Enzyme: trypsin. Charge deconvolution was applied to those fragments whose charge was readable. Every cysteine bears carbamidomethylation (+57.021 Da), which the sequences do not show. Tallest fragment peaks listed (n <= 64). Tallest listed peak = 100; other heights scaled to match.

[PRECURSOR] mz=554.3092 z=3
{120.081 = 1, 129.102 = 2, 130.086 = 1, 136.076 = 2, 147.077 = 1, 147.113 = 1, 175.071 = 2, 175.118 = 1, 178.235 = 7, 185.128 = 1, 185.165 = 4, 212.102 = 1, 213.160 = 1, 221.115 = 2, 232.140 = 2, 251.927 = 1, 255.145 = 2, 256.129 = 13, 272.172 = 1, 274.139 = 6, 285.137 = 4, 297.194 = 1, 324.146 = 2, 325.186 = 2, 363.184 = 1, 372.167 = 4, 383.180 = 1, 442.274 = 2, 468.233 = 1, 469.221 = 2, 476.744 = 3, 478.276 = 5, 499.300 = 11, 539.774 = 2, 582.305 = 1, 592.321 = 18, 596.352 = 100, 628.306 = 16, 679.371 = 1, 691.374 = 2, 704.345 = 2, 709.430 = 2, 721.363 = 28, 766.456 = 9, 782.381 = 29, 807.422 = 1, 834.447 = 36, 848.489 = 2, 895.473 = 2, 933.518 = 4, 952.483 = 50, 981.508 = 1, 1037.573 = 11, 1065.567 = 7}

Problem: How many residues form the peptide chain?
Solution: Length: 16 residues.

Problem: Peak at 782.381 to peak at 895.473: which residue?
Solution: The interval measures 113.092 and matches leucine or isoleucine (L/I), residue mass 113.084.

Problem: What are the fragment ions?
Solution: 175.118 y1 +R | 272.172 y2 +P | 442.274 y4 +GL | 499.300 y5 +G | 596.352 y6 +P | 709.430 y7 +I | 766.456 y8 +G | 628.306 b5 | 363.184 b6²⁺ +P | 782.381 b7 +G | 895.473 b8 +L | 952.483 b9 +G | 476.744 b9²⁺ | 1065.567 b10 +I | 255.145 y2-NH3 | 383.180 b7-NH3²⁺ | 468.233 b9-NH3²⁺ | 1037.573 a10 | 212.102 internal-NP | 325.186 internal-PGLG

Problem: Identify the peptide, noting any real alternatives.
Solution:
* RDLENPGLGIPGGLPR (prob. 0.99)

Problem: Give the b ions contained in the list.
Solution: b5, b6, b7, b8, b9 and b10.